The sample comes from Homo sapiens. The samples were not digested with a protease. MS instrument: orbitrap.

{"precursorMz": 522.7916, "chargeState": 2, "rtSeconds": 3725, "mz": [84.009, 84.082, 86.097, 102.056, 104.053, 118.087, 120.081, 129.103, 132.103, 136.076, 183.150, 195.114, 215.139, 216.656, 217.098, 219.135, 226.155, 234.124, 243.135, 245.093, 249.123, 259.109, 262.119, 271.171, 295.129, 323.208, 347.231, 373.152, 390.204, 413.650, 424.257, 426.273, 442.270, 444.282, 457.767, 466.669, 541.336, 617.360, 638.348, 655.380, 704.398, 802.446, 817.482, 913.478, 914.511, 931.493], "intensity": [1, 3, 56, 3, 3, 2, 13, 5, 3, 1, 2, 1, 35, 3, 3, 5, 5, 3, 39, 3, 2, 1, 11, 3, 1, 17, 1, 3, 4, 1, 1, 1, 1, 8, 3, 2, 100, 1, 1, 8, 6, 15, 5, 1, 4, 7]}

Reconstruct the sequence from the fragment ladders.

The precursor's neutral mass is 1043.569 Da, given m/z 522.7916 and charge 2+.

Stepping through the y ions from the C-terminus, beginning from water plus a proton (19.018):
y1 118.087: +99.069 = V
y2 219.135: +101.048 = T
y3 347.231: +128.096 = K
y4 444.282: +97.051 = P
y5 541.336: +97.054 = P
y6 655.380: +114.044 = N
y7 802.446: +147.066 = F
y8 931.493: +129.047 = E
End of the y ladder to MH+: 113.08 = L/I

We read the b series from the N-terminus, starting from a proton (1.007):
b2 243.135: +242.128 = maybe E + L/I, or K + N; order not shown
b3 390.204: +147.069 = F

The peptide that matches is IEFNPPKTV, with a calculated mass of 1043.565 Da. The mass differences alone cannot distinguish L from I.

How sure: very strong
What each peak is: y1 118.087, y2 219.135, y3 347.231, y4 444.282, y5 541.336, y5++ 271.171, y6 655.380, y7 802.446, y8 931.493, b2 243.135, b3 390.204, y4-H2O 426.273, y6-NH3 638.348, y8-H2O 913.478, a2 215.139, int. PP 195.114, int. PK 226.155, int. FN-CO 234.124, int. FN 262.119, int. PPK 323.208, int. PPKT 424.257, K-NH3 immonium 84.082, L/I immonium 86.097, E immonium 102.056, F immonium 120.081